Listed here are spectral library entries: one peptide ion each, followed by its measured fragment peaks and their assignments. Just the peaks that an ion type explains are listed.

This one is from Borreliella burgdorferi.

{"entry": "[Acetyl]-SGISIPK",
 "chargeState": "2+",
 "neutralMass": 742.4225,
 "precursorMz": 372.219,
 "mz": [70.065,84.081,86.097,102.055,129.103,130.087,147.113,159.077,173.129,183.113,187.072,201.124,226.156,244.166,357.251,444.283,557.367],
 "intensity": [6.93,18.49,80.32,13.01,20.13,10.13,32.84,34.62,5.28,9.22,19.68,23.63,12.51,100.00,5.48,15.26,11.22],
 "annotation": ["immonium P","immonium K-NH3","immonium L/I","a1","y1-H2O","y1-NH3","y1","a2","int. IS-CO","int. IS-H2O","b2","int. IS","y2-H2O","y2","y3","y4","y5"]}
Estimated probability: 0.99